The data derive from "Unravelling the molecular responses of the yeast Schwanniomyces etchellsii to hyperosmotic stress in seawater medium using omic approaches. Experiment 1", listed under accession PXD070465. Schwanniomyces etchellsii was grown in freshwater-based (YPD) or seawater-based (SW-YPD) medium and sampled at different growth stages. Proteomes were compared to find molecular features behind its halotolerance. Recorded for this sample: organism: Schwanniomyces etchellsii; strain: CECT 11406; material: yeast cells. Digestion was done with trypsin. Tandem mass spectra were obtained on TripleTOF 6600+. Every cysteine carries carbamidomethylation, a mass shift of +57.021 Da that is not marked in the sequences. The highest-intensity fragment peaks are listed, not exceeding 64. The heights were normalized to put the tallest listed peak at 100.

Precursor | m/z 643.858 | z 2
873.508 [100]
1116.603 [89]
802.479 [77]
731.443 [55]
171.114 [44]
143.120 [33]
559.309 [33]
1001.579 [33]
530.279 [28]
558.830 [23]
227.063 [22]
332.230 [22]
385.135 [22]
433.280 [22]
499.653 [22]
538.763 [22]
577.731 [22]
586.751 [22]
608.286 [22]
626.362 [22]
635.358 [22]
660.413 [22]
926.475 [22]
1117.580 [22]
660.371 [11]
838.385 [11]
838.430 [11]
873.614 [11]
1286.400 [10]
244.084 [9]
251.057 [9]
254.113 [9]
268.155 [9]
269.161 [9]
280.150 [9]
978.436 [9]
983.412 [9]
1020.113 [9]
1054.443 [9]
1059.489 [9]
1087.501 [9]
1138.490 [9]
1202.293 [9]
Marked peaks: 143.120 (a(2)); 171.114 (b(2)); 332.230 (y(3)); 433.280 (y(4)); 660.413 (y(6)); 731.443 (y(7)); 802.479 (y(8)); 873.508 (y(9)); 1001.579 (y(10)); 1116.603 (y(11))
Match: AVDQAAANITGKK (99%)
Modified residues: none | Monoisotopic mass: 1285.6990 Da | Explained intensity: 49% | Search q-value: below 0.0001 | Order not fixed by the main ion series: A1-V2, N8-I9, G11-K13